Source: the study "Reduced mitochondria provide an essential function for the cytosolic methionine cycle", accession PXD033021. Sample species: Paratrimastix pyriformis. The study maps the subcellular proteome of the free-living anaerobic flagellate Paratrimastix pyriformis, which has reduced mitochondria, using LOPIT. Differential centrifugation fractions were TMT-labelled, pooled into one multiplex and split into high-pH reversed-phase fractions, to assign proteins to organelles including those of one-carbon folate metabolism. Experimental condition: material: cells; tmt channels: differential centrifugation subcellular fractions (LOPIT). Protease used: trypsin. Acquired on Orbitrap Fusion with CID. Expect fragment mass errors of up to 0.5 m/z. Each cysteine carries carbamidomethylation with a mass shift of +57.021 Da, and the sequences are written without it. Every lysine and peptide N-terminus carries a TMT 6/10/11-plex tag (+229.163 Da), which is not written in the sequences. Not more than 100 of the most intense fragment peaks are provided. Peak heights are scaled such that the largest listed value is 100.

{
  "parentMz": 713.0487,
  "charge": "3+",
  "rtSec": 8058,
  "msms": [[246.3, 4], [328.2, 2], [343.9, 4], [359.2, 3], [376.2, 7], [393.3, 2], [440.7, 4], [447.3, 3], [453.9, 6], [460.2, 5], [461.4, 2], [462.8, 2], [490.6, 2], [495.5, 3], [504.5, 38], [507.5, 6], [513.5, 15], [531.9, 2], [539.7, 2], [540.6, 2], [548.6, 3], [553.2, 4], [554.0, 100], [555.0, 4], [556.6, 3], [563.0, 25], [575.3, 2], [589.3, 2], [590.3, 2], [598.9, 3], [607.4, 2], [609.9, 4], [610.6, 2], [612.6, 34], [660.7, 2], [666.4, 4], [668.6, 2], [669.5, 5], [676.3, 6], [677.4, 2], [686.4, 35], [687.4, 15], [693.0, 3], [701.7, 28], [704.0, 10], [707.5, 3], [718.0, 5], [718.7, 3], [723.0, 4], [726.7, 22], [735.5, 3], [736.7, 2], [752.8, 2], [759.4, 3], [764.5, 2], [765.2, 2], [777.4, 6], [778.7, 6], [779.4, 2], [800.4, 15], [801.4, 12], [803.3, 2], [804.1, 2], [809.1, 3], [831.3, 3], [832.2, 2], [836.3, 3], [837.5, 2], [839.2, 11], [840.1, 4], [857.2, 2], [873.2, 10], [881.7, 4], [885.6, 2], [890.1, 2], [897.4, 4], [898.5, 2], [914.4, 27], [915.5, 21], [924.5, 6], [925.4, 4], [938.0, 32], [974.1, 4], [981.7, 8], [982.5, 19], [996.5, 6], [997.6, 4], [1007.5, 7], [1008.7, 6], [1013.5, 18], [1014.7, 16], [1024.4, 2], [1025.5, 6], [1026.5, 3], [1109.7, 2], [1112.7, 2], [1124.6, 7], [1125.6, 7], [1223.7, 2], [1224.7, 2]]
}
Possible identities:
  YPWTFTVVNNPETLAR - 99%
PTMs: only the fixed ones | Formula: C97[13C]4H150N23[15N]O27 | Calculated mass: 2136.1207 Da | Explained intensity: 42% | Bonds covered: 12 of 15 | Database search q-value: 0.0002 | Source protein: Nitroreductase domain-containing protein (PAPYR_6987, A0ABQ8UE01) | Organism: Paratrimastix pyriformis | Observed mass: 2136.124 Da | Order taken from the database: P2-W3, L14-R16
Fragment ions: y3 (359.2); y4 (460.2); y5 (589.3); y6 (686.4); y7 (800.4); y8 (914.4); y9 (1013.5); y10 (1112.7); y15++ (873.2); b1 (393.3); b3 (676.3); b4 (777.4); b5 (924.5); b6 (1025.5); b6++ (513.5); b7 (1124.6); b7++ (563.0); b8 (1223.7); b8++ (612.6); b10++ (726.7); b12++ (839.2); b4-H2O (759.4); b6-H2O (1007.5); b14-H2O++ (938.0); b3 isotope (677.4); y6 isotope (687.4); b5 isotope (925.4); b6 isotope (1026.5)